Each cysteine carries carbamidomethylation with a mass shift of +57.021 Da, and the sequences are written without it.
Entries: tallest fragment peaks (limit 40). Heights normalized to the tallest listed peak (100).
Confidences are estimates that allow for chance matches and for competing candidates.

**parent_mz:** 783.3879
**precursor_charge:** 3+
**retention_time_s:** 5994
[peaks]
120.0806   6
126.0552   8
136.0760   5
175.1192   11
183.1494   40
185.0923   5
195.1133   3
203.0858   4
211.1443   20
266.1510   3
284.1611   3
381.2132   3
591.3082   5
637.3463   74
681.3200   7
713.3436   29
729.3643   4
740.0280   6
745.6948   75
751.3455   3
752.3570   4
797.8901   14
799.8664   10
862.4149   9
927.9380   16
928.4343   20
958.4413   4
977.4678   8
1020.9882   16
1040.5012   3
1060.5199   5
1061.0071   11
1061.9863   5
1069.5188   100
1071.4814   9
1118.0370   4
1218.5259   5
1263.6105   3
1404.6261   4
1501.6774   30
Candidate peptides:
  LPPSVMEHFETATRDPAFFR, probability 99%
Mods: none | Calculated mass: 2347.1419 Da | Error: -0.0 ppm | Bonds covered: 11 of 19 | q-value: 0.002 | Precursor neutral mass: 2347.142 Da
Assignments: 175.1192 -> y(1), 637.3463 -> y(5), 591.3082 -> y(10)²⁺, 729.3643 -> y(12)²⁺, 797.8901 -> y(13)²⁺, 862.4149 -> y(14)²⁺, 927.9380 -> y(15)²⁺, 977.4678 -> y(16)²⁺, 1020.9882 -> y(17)²⁺, 1069.5188 -> y(18)²⁺, 713.3436 -> y(18)³⁺, 1118.0370 -> y(19)²⁺, 745.6948 -> y(19)³⁺, 211.1443 -> b(2), 1061.0071 -> y(18)-NH3²⁺, 183.1494 -> a(2), 185.0923 -> internal-PS, 195.1133 -> internal-PP, 266.1510 -> internal-PSV-H2O, 284.1611 -> internal-PSV, 381.2132 -> internal-PPSV, 120.0806 -> F immonium, 928.4343 -> y(15)²⁺+i

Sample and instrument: Protein digestion was performed with trypsin. Source instrument: Q Exactive HF.